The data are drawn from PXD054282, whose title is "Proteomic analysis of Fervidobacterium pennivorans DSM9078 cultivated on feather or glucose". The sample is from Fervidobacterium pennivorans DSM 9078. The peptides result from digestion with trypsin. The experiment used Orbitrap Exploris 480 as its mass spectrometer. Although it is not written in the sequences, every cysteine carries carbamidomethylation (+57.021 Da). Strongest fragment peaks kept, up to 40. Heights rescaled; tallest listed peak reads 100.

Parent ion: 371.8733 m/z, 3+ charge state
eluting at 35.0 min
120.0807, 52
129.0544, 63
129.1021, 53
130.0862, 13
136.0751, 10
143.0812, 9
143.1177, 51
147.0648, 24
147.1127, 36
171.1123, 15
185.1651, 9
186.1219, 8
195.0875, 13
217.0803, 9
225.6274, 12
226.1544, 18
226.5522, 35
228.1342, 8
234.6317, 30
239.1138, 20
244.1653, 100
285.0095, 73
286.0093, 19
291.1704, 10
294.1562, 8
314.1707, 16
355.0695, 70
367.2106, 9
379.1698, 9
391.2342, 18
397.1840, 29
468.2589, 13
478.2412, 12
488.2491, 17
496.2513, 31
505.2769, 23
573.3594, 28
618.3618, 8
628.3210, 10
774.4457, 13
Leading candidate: TTHGVINFPK (prob. 0.99)
PTMs: none
Share of listed intensity explained: 45%
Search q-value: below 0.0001
Protein: Peroxiredoxin (Ferpe_1805, H9UEB5)
Taxon: Fervidobacterium pennivorans
Precursor neutral mass: 1112.598 Da
Order not fixed by the main ion series: T1-H3
Explained peaks:
  244.1653 y2
  129.1021 y1-18
  120.0807 imm. F
  147.1127 y1
  496.2513 b5
  397.1840 b4
  505.2769 y4
  226.1544 y2-18
  391.2342 y3
  488.2491 y4-17
  130.0862 y1-17
  468.2589 a5
  774.4457 y7
  478.2412 b5-18
  379.1698 b4-18
  618.3618 y5
  294.1562 internal HGV